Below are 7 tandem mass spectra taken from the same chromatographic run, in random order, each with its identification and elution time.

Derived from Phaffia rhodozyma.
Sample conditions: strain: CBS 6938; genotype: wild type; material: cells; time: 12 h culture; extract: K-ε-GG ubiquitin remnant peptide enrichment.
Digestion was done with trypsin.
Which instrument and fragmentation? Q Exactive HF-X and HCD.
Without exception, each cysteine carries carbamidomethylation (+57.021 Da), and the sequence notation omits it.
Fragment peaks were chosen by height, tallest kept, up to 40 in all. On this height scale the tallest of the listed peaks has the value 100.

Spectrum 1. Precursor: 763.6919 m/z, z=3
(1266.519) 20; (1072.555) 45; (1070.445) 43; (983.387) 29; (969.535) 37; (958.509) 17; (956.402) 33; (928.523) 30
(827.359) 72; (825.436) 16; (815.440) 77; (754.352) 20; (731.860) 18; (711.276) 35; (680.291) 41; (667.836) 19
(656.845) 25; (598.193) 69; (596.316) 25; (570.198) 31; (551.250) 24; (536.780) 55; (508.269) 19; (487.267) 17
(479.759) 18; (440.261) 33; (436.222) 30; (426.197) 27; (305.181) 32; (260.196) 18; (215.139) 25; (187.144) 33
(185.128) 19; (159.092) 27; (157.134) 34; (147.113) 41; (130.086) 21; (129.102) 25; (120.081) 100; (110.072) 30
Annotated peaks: [(120.081, "Imm-F"), (827.359, "y7"), (536.780, "b11²⁺"), (1072.555, "b11"), (1070.445, "y9"), (680.291, "y6"), (147.113, "y1"), (157.134, "a2"), (187.144, "int(TL-CO)"), (956.402, "y8"), (305.181, "y3"), (436.222, "y4"), (110.072, "Imm-H"), (215.139, "int(TL)"), (129.102, "y1-H2O"), (551.250, "y5"), (130.086, "y1-NH3"), (185.128, "b2"), (508.269, "b10²⁺"), (731.860, "b14²⁺"), (479.759, "b9²⁺"), (958.509, "b9")]
Top candidate: ALLHHTLGDGGFNEFEDMSAK
Estimated confidence: very high
Other candidates: none
Retention time: 78.5 min

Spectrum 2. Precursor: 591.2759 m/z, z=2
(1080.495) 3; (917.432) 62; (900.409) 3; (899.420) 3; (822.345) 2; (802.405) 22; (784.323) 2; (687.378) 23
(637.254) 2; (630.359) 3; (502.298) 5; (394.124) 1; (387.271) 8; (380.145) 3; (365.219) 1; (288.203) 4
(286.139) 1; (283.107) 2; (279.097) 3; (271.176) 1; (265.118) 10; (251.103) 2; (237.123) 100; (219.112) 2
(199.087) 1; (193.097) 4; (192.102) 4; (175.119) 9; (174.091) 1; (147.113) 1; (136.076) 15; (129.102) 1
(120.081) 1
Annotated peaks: [(237.123, "a2"), (917.432, "y8"), (687.378, "y6"), (802.405, "y7"), (136.076, "Imm-Y"), (265.118, "b2"), (175.119, "y1"), (387.271, "y3"), (502.298, "y4"), (288.203, "y2"), (279.097, "int(YD)"), (899.420, "y8-H2O"), (1080.495, "y9"), (380.145, "b3"), (630.359, "y5"), (900.409, "y8-NH3"), (251.103, "int(YD-CO)"), (394.124, "int(YDD)"), (271.176, "y2-NH3")]
Top candidate: TYDDGQDVIR
Estimated confidence: very high
Other candidates: none
Retention time: 35.2 min

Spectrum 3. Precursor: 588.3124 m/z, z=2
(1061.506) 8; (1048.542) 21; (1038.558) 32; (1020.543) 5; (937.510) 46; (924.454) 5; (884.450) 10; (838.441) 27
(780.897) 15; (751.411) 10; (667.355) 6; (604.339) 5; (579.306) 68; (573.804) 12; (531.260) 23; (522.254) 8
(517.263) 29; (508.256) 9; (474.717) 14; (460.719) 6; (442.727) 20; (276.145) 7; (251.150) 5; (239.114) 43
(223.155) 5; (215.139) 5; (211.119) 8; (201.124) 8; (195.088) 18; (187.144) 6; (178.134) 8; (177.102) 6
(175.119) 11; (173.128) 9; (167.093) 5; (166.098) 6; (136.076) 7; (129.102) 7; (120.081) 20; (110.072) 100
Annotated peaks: [(110.072, "Imm-H"), (579.306, "precursor-H2O²⁺"), (937.510, "y8"), (239.114, "b2"), (1038.558, "y9"), (838.441, "y7"), (120.081, "Imm-F"), (175.119, "y1"), (751.411, "y6"), (173.128, "int(TV-CO)"), (201.124, "int(TV)"), (211.119, "a2"), (187.144, "int(TL-CO)"), (604.339, "y5"), (215.139, "int(TL)"), (1020.543, "y9-H2O")]
Top candidate: HTVSFSTLQR
Estimated confidence: very high
Other candidates: none
Retention time: 38.9 min

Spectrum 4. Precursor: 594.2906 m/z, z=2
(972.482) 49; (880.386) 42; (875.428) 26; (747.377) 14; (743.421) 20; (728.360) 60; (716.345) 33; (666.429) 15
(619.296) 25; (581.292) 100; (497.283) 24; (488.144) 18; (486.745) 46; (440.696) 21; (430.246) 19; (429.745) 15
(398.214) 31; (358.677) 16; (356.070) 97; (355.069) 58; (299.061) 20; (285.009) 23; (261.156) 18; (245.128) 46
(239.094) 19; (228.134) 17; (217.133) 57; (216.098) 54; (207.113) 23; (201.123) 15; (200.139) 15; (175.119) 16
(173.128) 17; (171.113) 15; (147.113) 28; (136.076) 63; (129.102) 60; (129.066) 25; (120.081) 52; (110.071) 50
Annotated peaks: [(581.292, "y5"), (136.076, "Imm-Y"), (129.102, "y1-H2O"), (728.360, "y6"), (216.098, "b2"), (120.081, "Imm-F"), (972.482, "y8"), (486.745, "y8²⁺"), (147.113, "y1"), (875.428, "y7")]
Top candidate: TNPFFPSYSK
Estimated confidence: very high
Other candidates: none
Retention time: 71.7 min

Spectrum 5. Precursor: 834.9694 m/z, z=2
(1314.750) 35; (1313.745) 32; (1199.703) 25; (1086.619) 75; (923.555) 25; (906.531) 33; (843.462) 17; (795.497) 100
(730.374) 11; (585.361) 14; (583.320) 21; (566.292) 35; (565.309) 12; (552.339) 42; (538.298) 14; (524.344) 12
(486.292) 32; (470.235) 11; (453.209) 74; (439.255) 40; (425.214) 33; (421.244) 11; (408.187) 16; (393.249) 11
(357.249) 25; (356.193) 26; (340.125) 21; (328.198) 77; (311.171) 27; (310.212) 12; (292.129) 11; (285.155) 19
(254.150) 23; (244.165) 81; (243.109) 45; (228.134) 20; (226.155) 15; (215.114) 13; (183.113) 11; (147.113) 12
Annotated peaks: [(795.497, "y7"), (244.165, "y2"), (328.198, "a5"), (1086.619, "y9"), (453.209, "b6-NH3"), (243.109, "b4"), (552.339, "int(PLVEL)"), (439.255, "int(PLVE)"), (1314.750, "y11+i"), (566.292, "b7-NH3"), (906.531, "y8-NH3"), (1313.745, "y11"), (486.292, "y4"), (356.193, "b5"), (1199.703, "y10"), (357.249, "y3"), (923.555, "y8"), (583.320, "b7"), (228.134, "int(LN)"), (285.155, "int(GLN)"), (226.155, "y2-H2O"), (585.361, "y5"), (215.114, "a4"), (310.212, "int(PLV)"), (147.113, "y1"), (565.309, "b7-H2O"), (292.129, "int(YQ)"), (470.235, "b6")]
Top candidate: GGAGLNLYQPLVELPK
Estimated confidence: very high
Other candidates: none
Retention time: 86.8 min

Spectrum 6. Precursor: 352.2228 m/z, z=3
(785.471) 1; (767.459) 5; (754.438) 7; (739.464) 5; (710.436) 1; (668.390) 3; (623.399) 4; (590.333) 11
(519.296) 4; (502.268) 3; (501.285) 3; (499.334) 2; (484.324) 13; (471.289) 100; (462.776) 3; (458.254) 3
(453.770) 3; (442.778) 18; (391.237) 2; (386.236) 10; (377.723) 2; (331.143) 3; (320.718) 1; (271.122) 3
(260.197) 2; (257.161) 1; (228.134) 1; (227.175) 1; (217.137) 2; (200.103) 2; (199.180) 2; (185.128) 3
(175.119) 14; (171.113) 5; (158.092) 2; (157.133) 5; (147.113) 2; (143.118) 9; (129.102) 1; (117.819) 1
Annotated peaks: [(471.289, "y8²⁺"), (442.778, "y7²⁺"), (175.119, "y1"), (484.324, "y4"), (386.236, "y6²⁺"), (143.118, "a2"), (754.438, "y6-NH3"), (171.113, "b2"), (623.399, "y5-NH3"), (458.254, "int(GLMR)"), (668.390, "b6"), (462.776, "y8-NH3²⁺"), (391.237, "b7²⁺"), (158.092, "y1-NH3"), (377.723, "y6-NH3²⁺"), (320.718, "y5²⁺"), (257.161, "y2-NH3")]
Top candidate: LGLMRPLVR
Estimated confidence: very high
Other candidates: none
Retention time: 57.8 min

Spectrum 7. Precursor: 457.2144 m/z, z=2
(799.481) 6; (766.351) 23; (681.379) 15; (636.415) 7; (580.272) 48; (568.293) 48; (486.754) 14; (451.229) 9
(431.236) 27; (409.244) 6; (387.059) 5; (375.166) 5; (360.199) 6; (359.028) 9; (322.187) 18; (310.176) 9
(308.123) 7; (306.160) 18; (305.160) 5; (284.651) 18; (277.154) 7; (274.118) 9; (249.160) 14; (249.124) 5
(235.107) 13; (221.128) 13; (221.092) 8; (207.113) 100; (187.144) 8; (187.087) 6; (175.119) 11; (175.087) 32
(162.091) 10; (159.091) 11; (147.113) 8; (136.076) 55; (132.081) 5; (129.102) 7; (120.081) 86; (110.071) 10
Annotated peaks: [(120.081, "Imm-F"), (431.236, "y3"), (766.351, "y6"), (221.128, "a2"), (175.119, "y1"), (375.166, "y6-NH3²⁺"), (249.124, "b2")]
Top candidate: FTSM(ox)QQR
Estimated confidence: high
Other candidates: none
Retention time: 71.7 min